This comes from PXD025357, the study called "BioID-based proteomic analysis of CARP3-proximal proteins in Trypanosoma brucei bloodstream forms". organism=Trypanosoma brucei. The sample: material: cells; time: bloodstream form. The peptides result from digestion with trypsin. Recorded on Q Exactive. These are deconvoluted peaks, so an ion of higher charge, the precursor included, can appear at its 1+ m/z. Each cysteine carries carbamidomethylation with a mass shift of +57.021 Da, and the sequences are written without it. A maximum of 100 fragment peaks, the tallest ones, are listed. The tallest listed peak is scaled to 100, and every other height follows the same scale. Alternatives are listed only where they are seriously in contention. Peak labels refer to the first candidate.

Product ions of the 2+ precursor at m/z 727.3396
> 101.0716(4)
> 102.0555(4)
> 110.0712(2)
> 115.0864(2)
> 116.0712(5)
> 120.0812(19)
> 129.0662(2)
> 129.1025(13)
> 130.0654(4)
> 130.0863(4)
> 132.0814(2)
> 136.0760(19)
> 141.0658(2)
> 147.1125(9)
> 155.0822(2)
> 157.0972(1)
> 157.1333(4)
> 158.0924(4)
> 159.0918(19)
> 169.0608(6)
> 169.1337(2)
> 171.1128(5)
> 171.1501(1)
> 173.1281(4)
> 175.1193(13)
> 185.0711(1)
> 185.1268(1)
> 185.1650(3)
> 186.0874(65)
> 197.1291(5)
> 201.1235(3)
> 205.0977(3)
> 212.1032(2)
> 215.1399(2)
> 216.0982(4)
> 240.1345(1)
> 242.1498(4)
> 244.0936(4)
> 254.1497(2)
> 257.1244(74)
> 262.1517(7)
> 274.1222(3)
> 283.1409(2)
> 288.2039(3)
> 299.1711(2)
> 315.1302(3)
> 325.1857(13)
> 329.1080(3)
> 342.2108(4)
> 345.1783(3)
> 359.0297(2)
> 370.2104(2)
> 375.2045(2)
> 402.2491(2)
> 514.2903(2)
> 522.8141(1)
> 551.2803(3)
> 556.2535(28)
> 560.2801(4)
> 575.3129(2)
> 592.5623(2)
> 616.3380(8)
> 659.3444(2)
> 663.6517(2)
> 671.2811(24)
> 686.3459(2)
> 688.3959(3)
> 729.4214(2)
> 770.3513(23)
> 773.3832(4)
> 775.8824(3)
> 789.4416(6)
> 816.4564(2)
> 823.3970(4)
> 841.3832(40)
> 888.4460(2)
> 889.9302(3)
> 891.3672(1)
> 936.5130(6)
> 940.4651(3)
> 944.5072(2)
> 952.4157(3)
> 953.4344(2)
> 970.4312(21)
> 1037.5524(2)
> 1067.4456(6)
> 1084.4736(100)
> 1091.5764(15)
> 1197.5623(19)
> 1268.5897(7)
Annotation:
175.1193 y1 +R
262.1517 y2 +S
556.2535 y4 +MY
671.2811 y5 +D
770.3513 y6 +V
841.3832 y7 +A
970.4312 y8 +E
1084.4736 y9 +N
1197.5623 y10 +I
1268.5897 y11 +A
186.0874 b2 +AN
257.1244 b3 +A
370.2104 b4 +I
952.4157 y8-H2O
1067.4456 y9-NH3
169.0608 b2-NH3
158.0924 a2
157.1333 AI-CO internal
171.1128 AV internal
185.1268 AI internal
216.0982 NE-CO internal
244.0936 NE internal
299.1711 NAI internal
315.1302 NEA internal
102.0555 immonium E
136.0760 immonium Y
Possible sequences:
1. ANAINEAVDMYSR - firm, 99%
Modified residues: none | Elemental formula: C60H96N18O22S | Error: -1.4 ppm | Bond coverage: 10 of 12 | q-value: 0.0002 | Residues whose order the peaks leave open: A1-N2, M10-Y11